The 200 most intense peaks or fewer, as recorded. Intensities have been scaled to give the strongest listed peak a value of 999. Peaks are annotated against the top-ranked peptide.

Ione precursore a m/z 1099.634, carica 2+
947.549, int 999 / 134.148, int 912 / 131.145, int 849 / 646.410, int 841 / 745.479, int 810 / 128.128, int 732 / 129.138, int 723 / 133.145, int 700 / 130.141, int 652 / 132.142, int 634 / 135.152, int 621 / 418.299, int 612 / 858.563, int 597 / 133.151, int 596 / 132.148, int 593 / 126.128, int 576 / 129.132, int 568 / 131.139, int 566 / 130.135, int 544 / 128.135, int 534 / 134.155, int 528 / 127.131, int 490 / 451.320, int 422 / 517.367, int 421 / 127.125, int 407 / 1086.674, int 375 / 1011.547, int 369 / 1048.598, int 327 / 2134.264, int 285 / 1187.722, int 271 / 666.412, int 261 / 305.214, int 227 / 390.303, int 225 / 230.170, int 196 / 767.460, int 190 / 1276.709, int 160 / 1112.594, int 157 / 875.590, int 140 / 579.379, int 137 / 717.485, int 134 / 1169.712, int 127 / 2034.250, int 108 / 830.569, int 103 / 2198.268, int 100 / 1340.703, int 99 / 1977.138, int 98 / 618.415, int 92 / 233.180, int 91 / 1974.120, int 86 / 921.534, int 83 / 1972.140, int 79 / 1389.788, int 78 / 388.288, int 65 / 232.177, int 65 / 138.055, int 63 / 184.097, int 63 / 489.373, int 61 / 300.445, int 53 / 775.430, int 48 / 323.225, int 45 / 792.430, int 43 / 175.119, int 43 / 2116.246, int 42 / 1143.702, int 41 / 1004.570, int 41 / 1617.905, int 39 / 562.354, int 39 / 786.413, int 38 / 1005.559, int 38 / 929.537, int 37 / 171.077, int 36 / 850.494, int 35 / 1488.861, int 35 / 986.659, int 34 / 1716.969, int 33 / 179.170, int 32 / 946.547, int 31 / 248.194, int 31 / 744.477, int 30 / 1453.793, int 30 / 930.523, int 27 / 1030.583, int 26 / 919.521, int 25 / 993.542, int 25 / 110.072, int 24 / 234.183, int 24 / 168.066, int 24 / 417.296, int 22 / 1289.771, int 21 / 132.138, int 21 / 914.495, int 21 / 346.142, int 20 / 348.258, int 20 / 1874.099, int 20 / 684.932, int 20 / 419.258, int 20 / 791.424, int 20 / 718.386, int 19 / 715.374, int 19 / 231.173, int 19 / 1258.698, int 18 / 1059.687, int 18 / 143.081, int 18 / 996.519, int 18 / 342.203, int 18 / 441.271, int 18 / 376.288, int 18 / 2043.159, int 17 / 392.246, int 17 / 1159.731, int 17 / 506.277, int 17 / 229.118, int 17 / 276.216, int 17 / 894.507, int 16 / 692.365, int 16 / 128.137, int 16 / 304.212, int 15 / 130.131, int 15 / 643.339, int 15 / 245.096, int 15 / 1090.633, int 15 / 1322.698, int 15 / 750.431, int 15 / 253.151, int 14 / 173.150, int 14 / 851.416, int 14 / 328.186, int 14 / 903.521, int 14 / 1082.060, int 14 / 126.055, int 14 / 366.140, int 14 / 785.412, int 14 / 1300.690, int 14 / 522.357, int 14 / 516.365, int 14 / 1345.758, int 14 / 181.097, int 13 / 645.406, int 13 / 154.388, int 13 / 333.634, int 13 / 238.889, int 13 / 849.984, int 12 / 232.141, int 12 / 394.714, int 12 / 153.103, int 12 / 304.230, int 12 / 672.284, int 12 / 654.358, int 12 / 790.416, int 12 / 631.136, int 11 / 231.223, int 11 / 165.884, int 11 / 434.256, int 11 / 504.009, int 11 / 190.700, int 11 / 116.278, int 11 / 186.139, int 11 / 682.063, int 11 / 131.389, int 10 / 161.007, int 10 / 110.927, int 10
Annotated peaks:
y1+ +K(tmtpro) 451.32
y2+ +Q 579.38
y3+ +S 666.41
y4+ +T 767.46
y5+ +M(ox) 914.50
y6+ +P 1011.55
y6++ 506.28
y7+ +T 1112.59
y8+ +K(succ) 1340.70
y9+ +I 1453.79
b1+ +(tmtpro)-L 418.30
b2+ +V 517.37
b3+ +E 646.41
b4+ +V 745.48
b5+ +I 858.56
b6+ +K(succ) 1086.67
b7+ +T 1187.72
y2-NH3+ 562.35
y4-NH3+ 750.43
y5-CH4SO+ 850.49
y6-CH4SO+ 947.55
y6-H2O+ 993.54
y7-CH4SO+ 1048.60
y8-CH4SO+ 1276.71
y8-H2O+ 1322.70
y9-CH4SO+ 1389.79
y10-CH4SO+ 1488.86
y11-CH4SO+ 1617.91
y12-CH4SO+ 1716.97
b7-H2O+ 1169.71
a1+ 390.30
a2+ 489.37
a3+ 618.42
a4+ 717.49
a5+ 830.57
a7+ 1159.73
precursor-H2O++ 1090.63
precursor+ 2198.27
VE internal 229.12
PM(ox) internal 245.10
VEV internal 328.19
IK(succ) internal 342.20
TPM(ox) internal 346.14
VIK(succ) internal 441.27
intact tag 305.21
reporter ion 126.13
reporter ion 127.13
reporter ion 127.13
reporter ion 128.13
reporter ion 128.14
reporter ion 128.14
reporter ion 129.13
reporter ion 129.14
reporter ion 130.13
reporter ion 130.14
reporter ion 130.14
reporter ion 131.14
reporter ion 131.15
reporter ion 132.14
reporter ion 132.14
reporter ion 132.15
reporter ion 133.15
reporter ion 133.15
reporter ion 134.15
reporter ion 134.16
reporter ion 135.15
Best candidate: (tmtpro)-LVEVIK(succ)TPM(ox)TSQK(tmtpro) (90%)
Modifications: a TMTpro tag on the N-terminus, succinylation on K6, oxidation on M9 and a TMTpro tag on K13 | Chemical formula: C85[13C]14H170N18[15N]4O30S | Theoretical neutral mass: 2197.2525 Da | Intensity explained: 87% | Backbone bonds with an ion: 12 of 12 | Protein match: Hydroxyacyl-coenzyme A dehydrogenase, mitochondrial (HADH, Q16836) | Taxon: Homo sapiens | Neutral mass: 2197.253 Da | Order not fixed by the main ion series: none

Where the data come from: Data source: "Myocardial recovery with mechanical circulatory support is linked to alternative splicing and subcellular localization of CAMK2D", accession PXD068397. The sample material stems from Homo sapiens. Protein cleavage by trypsin. Mass spectrometer used: Q Exactive HF-X. Processing: isotope clusters collapsed and converted to charge 1; other peaks left as measured.